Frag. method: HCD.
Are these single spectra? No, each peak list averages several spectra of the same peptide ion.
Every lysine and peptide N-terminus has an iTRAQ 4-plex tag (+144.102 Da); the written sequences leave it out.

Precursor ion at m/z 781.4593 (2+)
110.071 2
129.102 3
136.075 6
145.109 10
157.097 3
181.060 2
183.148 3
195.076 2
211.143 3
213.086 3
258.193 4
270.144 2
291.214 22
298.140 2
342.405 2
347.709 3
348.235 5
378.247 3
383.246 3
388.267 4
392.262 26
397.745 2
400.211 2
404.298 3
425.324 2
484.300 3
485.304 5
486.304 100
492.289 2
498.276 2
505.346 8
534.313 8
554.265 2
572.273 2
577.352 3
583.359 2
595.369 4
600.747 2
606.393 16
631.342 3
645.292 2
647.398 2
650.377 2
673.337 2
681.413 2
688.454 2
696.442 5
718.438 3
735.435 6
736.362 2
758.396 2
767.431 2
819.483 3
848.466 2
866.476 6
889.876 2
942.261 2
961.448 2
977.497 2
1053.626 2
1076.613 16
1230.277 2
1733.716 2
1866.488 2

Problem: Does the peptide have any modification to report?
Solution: Negative.

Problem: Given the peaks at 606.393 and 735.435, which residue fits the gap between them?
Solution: Taking the difference yields 129.042, in agreement with glutamate (E), residue mass 129.043.

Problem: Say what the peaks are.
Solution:
y1 +K	291.214
y2 +T	392.262
y3 +I	505.346
y4 +T	606.393
y5 +E	735.435
y6 +M	866.476
y8 +PL	1076.613
b1 +I	258.193
b3 +LD	486.304
b4 +P	583.359
b5 +L	696.442
y6-H2O	848.466
int PL-CO	183.148
int PL	211.143
int DP	213.086
int PLMET	572.273
intact tag	145.109

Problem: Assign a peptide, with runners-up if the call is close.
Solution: ILDPLMETITK
Certainty: 99%

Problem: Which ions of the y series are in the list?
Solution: y1, y2, y3, y4, y5, y6 and y8.

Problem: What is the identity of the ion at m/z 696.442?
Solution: The signal at m/z 696.442 corresponds to b5, namely the first 5 residues (ILDPL), charge 1+.

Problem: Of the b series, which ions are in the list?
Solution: b1, b3, b4 and b5.